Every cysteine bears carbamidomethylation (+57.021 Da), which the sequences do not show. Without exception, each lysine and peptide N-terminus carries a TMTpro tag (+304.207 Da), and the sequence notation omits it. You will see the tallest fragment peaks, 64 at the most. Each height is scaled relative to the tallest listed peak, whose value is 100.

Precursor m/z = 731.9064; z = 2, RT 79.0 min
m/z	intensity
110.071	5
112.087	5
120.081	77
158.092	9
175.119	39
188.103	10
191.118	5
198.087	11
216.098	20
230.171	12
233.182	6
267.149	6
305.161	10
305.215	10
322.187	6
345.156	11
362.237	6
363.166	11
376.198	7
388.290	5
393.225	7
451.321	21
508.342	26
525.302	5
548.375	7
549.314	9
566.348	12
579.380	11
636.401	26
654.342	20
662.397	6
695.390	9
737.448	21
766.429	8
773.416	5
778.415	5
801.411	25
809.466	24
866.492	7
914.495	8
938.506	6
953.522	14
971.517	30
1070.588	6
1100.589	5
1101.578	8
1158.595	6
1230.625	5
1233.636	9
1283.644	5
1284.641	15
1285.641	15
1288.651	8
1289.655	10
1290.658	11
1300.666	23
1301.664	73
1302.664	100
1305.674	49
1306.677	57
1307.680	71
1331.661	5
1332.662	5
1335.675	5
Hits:
1. GYEFLGVAFR	99%
Cleavages seen: 9 of 9 | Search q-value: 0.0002 | Protein match: F-box/SPRY domain-containing protein 1 (FBXO45, P0C2W1) | Protein's organism: Homo sapiens | Precursor neutral mass: 1461.798 Da | Stretches of unproven order: none
Fragment ions:
110.071	5	none
112.087	5	immonium R-17
120.081	77	immonium F
158.092	9	y1-17
175.119	39	y1
188.103	10	none
191.118	5	none
198.087	11	none
216.098	20	none
230.171	12	none
233.182	6	none
267.149	6	none
305.161	10	y2-17
305.215	10	cleaved tag
322.187	6	y2
345.156	11	none
362.237	6	b1
363.166	11	none
376.198	7	y3-17
388.290	5	none
393.225	7	y3
451.321	21	none
508.342	26	none
525.302	5	b2
548.375	7	none
549.314	9	y5
566.348	12	none
579.380	11	none
636.401	26	none
654.342	20	b3
662.397	6	y6
695.390	9	none
737.448	21	none
766.429	8	none
773.416	5	a4
778.415	5	none
801.411	25	b4
809.466	24	y7
866.492	7	none
914.495	8	b5
938.506	6	y8
953.522	14	none
971.517	30	b6
1070.588	6	b7
1100.589	5	none
1101.578	8	y9
1158.595	6	none
1230.625	5	none
1233.636	9	none
1283.644	5	none
1284.641	15	none
1285.641	15	none
1288.651	8	none
1289.655	10	none
1290.658	11	none
1300.666	23	none
1301.664	73	none
1302.664	100	none
1305.674	49	none
1306.677	57	none
1307.680	71	none
1331.661	5	none
1332.662	5	none
1335.675	5	none

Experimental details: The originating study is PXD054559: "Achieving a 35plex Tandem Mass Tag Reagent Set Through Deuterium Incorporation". The sample was sourced from Homo sapiens. Protein digestion was performed with trypsin. Fragmentation type: HCD.